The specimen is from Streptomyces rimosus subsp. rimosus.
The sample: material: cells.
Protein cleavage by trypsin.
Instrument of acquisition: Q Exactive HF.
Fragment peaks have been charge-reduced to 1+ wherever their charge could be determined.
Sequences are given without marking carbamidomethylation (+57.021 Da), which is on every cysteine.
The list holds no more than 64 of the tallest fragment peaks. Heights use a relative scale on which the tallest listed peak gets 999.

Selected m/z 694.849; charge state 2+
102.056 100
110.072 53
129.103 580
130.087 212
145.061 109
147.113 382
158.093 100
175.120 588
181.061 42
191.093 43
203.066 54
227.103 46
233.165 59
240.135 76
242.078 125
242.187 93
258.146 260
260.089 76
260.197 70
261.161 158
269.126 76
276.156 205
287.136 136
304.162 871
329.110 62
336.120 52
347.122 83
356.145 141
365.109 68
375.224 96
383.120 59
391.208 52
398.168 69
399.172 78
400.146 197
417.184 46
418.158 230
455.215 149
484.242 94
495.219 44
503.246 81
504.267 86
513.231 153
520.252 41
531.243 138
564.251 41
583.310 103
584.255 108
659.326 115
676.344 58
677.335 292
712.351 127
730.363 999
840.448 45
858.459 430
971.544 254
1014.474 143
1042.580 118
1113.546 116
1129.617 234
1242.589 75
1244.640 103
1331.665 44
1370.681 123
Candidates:
#1 GSDSALKPEEVEK (confident)
Modifications: none; Molecular formula: C58H97N15O24; Cleavages seen: 11 of 12; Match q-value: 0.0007; From protein: Phosphate-binding protein (pstS1, A0ABY3Z5U7); Residues the ladder does not order: P8-E9
Fragment matches: y1 (147.113); y2 (276.156); y3 (375.224); y4 (504.267); y6 (730.363); y7 (858.459); y8 (971.544); y9 (1042.580); y10 (1129.617); y11 (1244.640); y12 (1331.665); b2 (145.061); b3 (260.089); b4 (347.122); b5 (418.158); b6 (531.243); b10 (1014.474); b11 (1113.546); b12 (1242.589); y1-H2O (129.103); y1-NH3 (130.087); y2-H2O (258.146); y6-H2O (712.351); y7-H2O (840.448); b3-H2O (242.078); b4-H2O (329.110); b5-H2O (400.146); b6-H2O (513.231); a6 (503.246); int SD (203.066); int PE (227.103); int LK (242.187); int PEE (356.145); int PEEV (455.215); int KPEE (484.242); int PEEVE (584.255); imm E (102.056)